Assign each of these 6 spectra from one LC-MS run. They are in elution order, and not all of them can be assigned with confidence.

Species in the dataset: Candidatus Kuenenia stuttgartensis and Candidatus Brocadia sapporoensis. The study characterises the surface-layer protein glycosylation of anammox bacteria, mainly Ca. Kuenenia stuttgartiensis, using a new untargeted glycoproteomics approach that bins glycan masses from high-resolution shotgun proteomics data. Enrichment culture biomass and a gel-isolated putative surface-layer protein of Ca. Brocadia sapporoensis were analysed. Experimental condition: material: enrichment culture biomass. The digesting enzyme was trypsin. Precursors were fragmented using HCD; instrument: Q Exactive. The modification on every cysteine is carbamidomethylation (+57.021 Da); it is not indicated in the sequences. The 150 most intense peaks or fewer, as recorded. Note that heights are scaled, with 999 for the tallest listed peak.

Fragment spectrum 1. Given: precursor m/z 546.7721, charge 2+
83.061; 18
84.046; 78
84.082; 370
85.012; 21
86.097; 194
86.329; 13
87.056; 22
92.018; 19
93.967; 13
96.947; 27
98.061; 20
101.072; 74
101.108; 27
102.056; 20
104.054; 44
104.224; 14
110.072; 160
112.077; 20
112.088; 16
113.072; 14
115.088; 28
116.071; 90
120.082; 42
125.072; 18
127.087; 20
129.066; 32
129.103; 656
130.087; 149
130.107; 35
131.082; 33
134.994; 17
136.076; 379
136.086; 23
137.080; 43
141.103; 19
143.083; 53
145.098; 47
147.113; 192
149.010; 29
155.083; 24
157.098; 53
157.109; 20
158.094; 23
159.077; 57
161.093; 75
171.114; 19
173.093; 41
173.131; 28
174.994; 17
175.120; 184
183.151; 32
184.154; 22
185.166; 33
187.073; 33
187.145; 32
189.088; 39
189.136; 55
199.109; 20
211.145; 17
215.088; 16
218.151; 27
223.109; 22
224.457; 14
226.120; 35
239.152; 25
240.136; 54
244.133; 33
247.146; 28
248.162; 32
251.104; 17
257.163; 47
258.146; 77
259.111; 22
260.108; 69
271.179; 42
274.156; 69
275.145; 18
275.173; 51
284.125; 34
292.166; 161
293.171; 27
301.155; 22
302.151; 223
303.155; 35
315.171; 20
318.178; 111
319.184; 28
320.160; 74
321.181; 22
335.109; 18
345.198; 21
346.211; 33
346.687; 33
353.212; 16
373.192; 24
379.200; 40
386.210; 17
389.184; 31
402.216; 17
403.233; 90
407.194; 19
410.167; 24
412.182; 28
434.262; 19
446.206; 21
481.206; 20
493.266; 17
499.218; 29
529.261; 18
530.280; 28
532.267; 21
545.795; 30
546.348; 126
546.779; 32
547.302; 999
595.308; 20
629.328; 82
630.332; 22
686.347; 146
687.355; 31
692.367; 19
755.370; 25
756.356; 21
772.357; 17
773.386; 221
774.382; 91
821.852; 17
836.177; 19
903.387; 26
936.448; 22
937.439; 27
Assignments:
  147.113 y1
  275.173 y2
  346.211 y3
  403.233 y4
  532.267 y5
  629.328 y6
  315.171 y6 2+
  686.347 y7
  773.386 y8
  936.448 y9
  157.098 b1
  320.160 b2
  407.194 b3
  130.087 y1-NH3
  257.163 y2-H2O
  258.146 y2-NH3
  386.210 y4-NH3
  755.370 y8-H2O
  756.356 y8-NH3
  302.151 b2-H2O
  389.184 b3-H2O
  446.206 b4-H2O
  129.103 a1
  292.166 a2
  379.200 a3
  127.087 int(GP-CO)
  129.066 int(GA)
  155.083 int(GP)
  159.077 int(EG-CO)
  187.073 int(EG)
  223.109 int(YS-CO)
  251.104 int(YS)
  284.125 int(GPE)
  84.046 imm(E-H2O)
  84.082 imm(K-NH3)
  101.072 imm(Q)
  101.108 imm(K)
  102.056 imm(E)
  136.076 imm(Y)
  130.107 a1 iso1
  137.080 imm(Y) iso1
  293.171 a2 iso1
  303.155 b2-H2O iso1
  630.332 y6 iso1
  687.355 y7 iso1
Candidate: [+27.9949]-KYSGPEGAQK [medium]; or K[+27.9949]YSGPEGAQK [very low]
Localization is not certain.

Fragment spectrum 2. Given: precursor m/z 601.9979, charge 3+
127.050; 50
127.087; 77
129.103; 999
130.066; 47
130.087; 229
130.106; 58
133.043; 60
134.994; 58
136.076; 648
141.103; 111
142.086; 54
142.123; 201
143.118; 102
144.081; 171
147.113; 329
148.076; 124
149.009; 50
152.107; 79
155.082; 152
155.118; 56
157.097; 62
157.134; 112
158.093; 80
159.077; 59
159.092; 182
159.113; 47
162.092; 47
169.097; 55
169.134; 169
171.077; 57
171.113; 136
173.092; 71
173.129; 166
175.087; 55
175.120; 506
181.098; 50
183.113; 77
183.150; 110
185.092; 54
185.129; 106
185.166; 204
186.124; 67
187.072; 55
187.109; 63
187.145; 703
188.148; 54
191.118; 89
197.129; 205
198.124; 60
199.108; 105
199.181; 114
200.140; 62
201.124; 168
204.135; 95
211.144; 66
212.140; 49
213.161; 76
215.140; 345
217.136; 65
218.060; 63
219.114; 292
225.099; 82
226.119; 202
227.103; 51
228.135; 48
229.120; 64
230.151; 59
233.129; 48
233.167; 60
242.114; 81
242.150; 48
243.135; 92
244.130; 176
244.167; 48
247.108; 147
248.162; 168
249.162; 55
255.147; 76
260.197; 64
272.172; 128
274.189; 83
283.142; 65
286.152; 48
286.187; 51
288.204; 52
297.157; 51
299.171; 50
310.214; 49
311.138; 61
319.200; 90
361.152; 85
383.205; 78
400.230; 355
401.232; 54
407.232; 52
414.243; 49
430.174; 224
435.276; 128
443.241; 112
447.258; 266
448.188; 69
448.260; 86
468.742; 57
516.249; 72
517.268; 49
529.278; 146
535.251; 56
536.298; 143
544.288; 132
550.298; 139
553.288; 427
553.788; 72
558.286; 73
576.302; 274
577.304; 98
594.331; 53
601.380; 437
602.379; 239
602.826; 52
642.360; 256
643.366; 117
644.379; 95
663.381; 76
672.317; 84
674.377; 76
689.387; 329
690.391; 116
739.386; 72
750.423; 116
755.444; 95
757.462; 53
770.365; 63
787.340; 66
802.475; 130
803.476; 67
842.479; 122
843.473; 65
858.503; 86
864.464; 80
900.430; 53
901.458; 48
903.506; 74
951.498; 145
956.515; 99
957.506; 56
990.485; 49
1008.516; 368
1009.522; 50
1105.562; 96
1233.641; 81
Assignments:
  147.113 y1
  248.162 y2
  319.200 y3
  447.258 y5
  576.302 y6
  689.387 y7
  802.475 y8
  1233.641 y12
  215.140 b2
  129.103 y1-H2O
  130.087 y1-NH3
  230.151 y2-H2O
  187.109 y4-NH3 2+
  558.286 y6-H2O
  197.129 b2-H2O
  310.214 b3-H2O
  187.145 a2
  226.119 int(AAT-H2O)
  244.130 int(AAT)
  130.106 y1-H2O iso1
  188.148 a2 iso1
  448.260 y5 iso1
  577.304 y6 iso1
  690.391 y7 iso1
  803.476 y8 iso1
Candidate: ITIN[+0.9840]KDNTTIIEGAATK [medium]; or ITINKDN[+0.9840]TTIIEGAATK [very low]
Localization is not certain.

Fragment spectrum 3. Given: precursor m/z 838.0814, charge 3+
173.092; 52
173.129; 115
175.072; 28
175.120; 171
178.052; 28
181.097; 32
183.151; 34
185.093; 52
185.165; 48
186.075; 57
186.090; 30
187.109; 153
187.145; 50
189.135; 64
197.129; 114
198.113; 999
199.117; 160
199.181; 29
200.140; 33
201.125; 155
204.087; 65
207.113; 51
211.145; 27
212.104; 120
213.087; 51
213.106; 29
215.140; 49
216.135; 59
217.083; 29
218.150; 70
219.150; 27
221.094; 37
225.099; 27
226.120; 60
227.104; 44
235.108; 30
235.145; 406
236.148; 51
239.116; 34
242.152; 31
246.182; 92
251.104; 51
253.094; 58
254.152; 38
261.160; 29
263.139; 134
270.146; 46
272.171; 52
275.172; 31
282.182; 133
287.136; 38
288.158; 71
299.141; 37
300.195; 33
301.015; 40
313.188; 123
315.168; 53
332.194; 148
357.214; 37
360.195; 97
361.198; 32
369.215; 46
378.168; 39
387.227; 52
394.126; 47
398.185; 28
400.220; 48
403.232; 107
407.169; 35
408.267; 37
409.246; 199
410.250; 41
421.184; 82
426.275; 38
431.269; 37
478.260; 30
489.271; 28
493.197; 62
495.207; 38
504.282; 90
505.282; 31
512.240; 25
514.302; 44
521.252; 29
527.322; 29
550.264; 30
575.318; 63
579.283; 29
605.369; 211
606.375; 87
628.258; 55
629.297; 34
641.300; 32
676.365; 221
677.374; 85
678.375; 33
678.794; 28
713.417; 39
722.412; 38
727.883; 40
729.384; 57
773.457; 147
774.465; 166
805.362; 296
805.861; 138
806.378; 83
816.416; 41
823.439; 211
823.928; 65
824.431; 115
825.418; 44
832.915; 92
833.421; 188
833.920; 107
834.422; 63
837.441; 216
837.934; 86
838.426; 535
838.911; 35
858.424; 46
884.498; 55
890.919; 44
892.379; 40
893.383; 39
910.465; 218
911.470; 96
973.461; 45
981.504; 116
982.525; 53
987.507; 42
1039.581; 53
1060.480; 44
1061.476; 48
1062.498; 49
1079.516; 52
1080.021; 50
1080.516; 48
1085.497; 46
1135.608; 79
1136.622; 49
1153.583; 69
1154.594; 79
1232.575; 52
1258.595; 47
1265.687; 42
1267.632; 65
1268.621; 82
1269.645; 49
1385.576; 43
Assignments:
  218.150 y2
  332.194 y3
  403.232 y4
  504.282 y5
  575.318 y6
  288.158 y6 2+
  676.365 y7
  823.439 y8
  910.465 y9
  981.504 y10
  187.109 b2
  300.195 b3
  387.227 b4
  200.140 y2-H2O
  201.125 y2-NH3
  315.168 y3-NH3
  282.182 b3-H2O
  369.215 b4-H2O
  287.136 int(TAN)
  313.188 int(PSK)
  400.220 int(SPSK)
  426.275 int(PSKL)
  527.322 int(PSKLT)
  505.282 y5 iso1
  677.374 y7 iso1
  678.375 y7 iso2
  911.470 y9 iso1
Candidate: VSISPSKLTSDEN[+0.9840]GNASFTATANAK with an M+1 precursor [medium]; or VSISPSKLTSDENGN[+0.9840]ASFTATANAK with an M+1 precursor [very low]

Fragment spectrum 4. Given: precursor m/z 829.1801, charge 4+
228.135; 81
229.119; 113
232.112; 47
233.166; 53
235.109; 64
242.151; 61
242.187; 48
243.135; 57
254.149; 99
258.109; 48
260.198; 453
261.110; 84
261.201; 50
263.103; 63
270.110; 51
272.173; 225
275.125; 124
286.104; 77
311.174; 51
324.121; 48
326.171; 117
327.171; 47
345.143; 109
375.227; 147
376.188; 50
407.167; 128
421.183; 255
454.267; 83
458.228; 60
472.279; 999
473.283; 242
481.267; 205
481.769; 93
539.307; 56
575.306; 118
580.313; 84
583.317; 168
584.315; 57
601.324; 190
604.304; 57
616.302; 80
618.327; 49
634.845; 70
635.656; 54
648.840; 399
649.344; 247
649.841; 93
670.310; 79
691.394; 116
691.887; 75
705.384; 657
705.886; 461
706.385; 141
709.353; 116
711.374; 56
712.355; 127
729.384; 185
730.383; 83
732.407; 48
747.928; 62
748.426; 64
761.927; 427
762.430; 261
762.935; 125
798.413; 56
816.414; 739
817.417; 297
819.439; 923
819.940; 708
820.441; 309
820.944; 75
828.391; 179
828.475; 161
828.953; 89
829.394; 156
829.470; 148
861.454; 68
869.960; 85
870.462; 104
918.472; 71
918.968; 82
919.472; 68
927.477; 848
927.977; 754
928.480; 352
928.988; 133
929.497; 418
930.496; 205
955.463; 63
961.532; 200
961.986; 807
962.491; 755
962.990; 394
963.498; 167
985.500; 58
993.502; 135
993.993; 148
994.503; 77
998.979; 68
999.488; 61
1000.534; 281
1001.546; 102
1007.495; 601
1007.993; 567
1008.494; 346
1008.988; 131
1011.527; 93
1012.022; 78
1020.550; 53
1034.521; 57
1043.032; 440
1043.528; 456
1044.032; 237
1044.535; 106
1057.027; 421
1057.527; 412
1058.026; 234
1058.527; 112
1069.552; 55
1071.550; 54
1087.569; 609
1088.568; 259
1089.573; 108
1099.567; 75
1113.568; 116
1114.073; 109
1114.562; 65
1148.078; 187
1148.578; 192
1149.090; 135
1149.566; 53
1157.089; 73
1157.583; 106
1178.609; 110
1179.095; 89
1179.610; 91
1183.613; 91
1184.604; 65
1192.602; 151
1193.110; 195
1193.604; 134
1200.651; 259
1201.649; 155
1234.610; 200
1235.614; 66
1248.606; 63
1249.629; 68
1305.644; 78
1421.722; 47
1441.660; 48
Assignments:
  260.198 y2
  375.227 y3
  472.279 y4
  601.324 y5
  729.384 y6
  816.414 y7
  929.497 y8
  1000.534 y9
  1087.569 y10
  1200.651 y11
  539.307 b4
  961.532 b8
  481.267 b8 2+
  575.306 b10 2+
  648.840 b11 2+
  705.384 b12 2+
  761.927 b13 2+
  819.439 b14 2+
  869.960 b15 2+
  580.313 b15 3+
  927.477 b16 2+
  1007.495 b17 2+
  1057.027 b18 2+
  1113.568 b19 2+
  1157.089 b20 2+
  1192.602 b21 2+
  242.187 y2-H2O
  454.267 y4-H2O
  583.317 y5-H2O
  711.374 y6-H2O
  712.355 y6-NH3
  1069.552 y10-H2O
  861.454 b15-NH3 2+
  918.472 b16-H2O 2+
  998.979 b17-NH3 2+
  1148.078 b20-H2O 2+
  229.119 int(ID)
  258.109 int(QE)
  326.171 int(IPD)
  345.143 int(SQE)
  458.228 int(ISQE)
  261.201 y2 iso1
  327.171 int(IPD) iso1
  473.283 y4 iso1
  481.769 b8 2+ iso1
  584.315 y5-H2O iso1
  649.344 b11 2+ iso1
  649.841 b11 2+ iso2
  705.886 b12 2+ iso1
  706.385 b12 2+ iso2
  730.383 y6 iso1
  762.430 b13 2+ iso1
  762.935 b13 2+ iso2
  817.417 y7 iso1
  819.940 b14 2+ iso1
  820.441 b14 2+ iso2
  820.944 b14 2+ iso3
  870.462 b15 2+ iso1
  918.968 b16-H2O 2+ iso1
  919.472 b16-H2O 2+ iso2
  927.977 b16 2+ iso1
  928.480 b16 2+ iso2
  928.988 b16 2+ iso3
  930.496 y8 iso1
  999.488 b17-NH3 2+ iso1
  1001.546 y9 iso1
  1007.993 b17 2+ iso1
  1008.494 b17 2+ iso2
  1008.988 b17 2+ iso3
  1057.527 b18 2+ iso1
  1058.026 b18 2+ iso2
  1058.527 b18 2+ iso3
  1088.568 y10 iso1
  1089.573 y10 iso2
  1114.073 b19 2+ iso1
  1148.578 b20-H2O 2+ iso1
  1157.583 b20 2+ iso1
  1193.110 b21 2+ iso1
  1193.604 b21 2+ iso2
  1201.649 y11 iso1
Candidate: RRPEPIPDSTFIIDTDCVISAISQEPDLK with an M+1 precursor [high]

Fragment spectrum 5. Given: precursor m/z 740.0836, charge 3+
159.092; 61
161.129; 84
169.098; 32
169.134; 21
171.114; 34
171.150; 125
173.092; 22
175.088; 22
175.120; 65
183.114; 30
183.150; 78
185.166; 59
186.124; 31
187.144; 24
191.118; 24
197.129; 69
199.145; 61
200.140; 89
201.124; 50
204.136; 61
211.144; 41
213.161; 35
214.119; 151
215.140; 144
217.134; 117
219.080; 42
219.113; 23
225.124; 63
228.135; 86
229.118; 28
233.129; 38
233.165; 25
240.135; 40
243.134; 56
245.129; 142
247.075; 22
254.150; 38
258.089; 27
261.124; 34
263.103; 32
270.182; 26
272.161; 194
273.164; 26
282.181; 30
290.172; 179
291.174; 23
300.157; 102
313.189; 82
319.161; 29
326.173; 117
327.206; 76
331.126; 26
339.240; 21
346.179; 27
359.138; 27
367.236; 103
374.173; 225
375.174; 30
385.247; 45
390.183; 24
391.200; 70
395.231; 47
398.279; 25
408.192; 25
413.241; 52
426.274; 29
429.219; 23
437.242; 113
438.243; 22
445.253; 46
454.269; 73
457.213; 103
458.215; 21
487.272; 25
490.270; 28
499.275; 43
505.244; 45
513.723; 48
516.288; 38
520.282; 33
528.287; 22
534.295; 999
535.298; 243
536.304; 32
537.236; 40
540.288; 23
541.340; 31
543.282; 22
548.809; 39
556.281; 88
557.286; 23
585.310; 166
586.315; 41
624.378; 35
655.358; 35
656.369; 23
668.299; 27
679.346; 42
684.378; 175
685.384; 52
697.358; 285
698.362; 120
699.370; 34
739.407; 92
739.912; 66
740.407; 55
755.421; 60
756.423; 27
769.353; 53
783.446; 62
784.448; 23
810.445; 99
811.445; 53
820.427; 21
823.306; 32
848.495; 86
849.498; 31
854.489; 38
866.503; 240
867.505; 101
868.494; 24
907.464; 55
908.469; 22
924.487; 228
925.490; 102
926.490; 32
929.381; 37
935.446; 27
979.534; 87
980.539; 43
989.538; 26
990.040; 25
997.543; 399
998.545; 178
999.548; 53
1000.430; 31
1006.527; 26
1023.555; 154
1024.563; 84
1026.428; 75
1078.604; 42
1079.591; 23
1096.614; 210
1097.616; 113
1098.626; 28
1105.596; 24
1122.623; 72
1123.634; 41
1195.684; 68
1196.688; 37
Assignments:
  290.172 y2
  437.242 y3
  534.295 y4
  697.358 y5
  810.445 y6
  924.487 y7
  1023.555 y8
  1122.623 y9
  243.134 b2
  300.157 b3
  413.241 b4
  541.340 b5
  866.503 b8
  997.543 b9
  499.275 b9 2+
  1096.614 b10
  548.809 b10 2+
  1195.684 b11
  516.288 y4-H2O
  679.346 y5-H2O
  907.464 y7-NH3
  1006.527 y8-NH3
  1105.596 y9-NH3
  225.124 b2-H2O
  395.231 b4-H2O
  367.236 b7-H2O 2+
  848.495 b8-H2O
  979.534 b9-H2O
  490.270 b9-H2O 2+
  1078.604 b10-H2O
  1079.591 b10-NH3
  215.140 a2
  272.161 a3
  385.247 a4
  171.114 int(LG)
  171.150 int(VV-CO)
  183.150 int(PI-CO)
  186.124 int(VN-CO)
  199.145 int(VV)
  200.140 int(NL-CO)
  201.124 int(ID-CO)
  211.144 int(PI)
  214.119 int(VN)
  217.134 int(PF-CO)
  219.080 int(DM-CO)
  228.135 int(NL)
  229.118 int(ID)
  233.129 int(YP-CO)
  245.129 int(PF)
  247.075 int(DM)
  261.124 int(YP)
  313.189 int(VVN)
  326.173 int(PID)
  327.206 int(VNL)
  339.240 int(IKP)
  391.200 int(NLY)
  408.192 int(YPF)
  426.274 int(VVNL)
  454.269 int(KPID)
  457.213 int(PIDM)
  556.281 int(PIDMV)
  273.164 a3 iso1
  291.174 y2 iso1
  438.243 y3 iso1
  458.215 int(PIDM) iso1
  535.298 y4 iso1
  536.304 y4 iso2
  557.286 int(PIDMV) iso1
  698.362 y5 iso1
  699.370 y5 iso2
  811.445 y6 iso1
  849.498 b8-H2O iso1
  867.505 b8 iso1
  908.469 y7-NH3 iso1
  925.490 y7 iso1
  926.490 y7 iso2
  980.539 b9-H2O iso1
  998.545 b9 iso1
  999.548 b9 iso2
  1024.563 y8 iso1
  1097.616 b10 iso1
  1098.626 b10 iso2
  1123.634 y9 iso1
  1196.688 b11 iso1
Candidate: ELGIKPIDMVVVNLYPFE[+14.0157]K [low]; or ELGIKPIDMVVVNLYPFEK[+14.0157] [very low]
Localization is not certain.

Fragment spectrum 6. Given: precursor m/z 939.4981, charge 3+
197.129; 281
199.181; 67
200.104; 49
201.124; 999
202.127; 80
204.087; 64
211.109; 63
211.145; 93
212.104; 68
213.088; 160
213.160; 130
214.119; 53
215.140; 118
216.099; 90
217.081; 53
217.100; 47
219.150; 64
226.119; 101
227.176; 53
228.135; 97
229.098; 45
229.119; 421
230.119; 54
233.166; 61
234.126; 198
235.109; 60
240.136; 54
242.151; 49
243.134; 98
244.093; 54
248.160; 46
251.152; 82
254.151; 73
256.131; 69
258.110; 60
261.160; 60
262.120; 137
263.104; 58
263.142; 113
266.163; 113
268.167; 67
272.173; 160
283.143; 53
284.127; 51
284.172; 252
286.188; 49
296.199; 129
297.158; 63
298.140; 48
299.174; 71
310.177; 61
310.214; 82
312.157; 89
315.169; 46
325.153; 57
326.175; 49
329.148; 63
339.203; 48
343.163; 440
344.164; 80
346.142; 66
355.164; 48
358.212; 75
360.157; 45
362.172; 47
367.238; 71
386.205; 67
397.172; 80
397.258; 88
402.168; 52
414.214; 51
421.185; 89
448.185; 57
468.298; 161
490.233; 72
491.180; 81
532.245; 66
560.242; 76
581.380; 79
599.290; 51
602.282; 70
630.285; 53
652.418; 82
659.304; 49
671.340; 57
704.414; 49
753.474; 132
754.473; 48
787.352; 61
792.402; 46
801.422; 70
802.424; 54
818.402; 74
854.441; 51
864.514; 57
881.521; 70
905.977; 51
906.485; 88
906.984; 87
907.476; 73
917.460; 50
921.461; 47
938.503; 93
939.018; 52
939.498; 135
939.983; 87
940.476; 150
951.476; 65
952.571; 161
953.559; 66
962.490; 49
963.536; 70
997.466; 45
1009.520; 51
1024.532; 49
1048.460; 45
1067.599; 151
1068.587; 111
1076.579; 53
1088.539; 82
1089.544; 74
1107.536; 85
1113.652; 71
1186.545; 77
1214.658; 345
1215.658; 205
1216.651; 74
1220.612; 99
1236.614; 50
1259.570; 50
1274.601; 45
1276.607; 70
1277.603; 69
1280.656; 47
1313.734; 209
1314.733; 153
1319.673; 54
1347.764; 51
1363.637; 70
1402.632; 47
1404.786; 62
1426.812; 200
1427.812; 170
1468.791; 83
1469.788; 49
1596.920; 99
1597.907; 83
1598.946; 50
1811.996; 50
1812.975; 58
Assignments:
  284.172 y2
  397.258 y3
  468.298 y4
  581.380 y5
  652.418 y6
  753.474 y7
  881.521 y8
  952.571 y9
  1067.599 y10
  1214.658 y11
  1313.734 y12
  1426.812 y13
  1596.920 y15
  1811.996 y17
  229.119 b2
  343.163 b3
  490.233 b4
  266.163 y2-H2O
  211.109 b2-H2O
  325.153 b3-H2O
  1259.570 b12-NH3
  201.124 a2
  315.169 a3
  299.174 int(QGI)
  362.172 int(VFD)
  386.205 int(LSQG)
  448.185 int(FGQD)
  202.127 a2 iso1
  344.164 b3 iso1
  754.473 y7 iso1
  1215.658 y11 iso1
  1216.651 y11 iso2
  1314.733 y12 iso1
  1427.812 y13 iso1
Candidate: DINFGQDTLSQGILVFDAQTALAIHK with an M+1 precursor [high]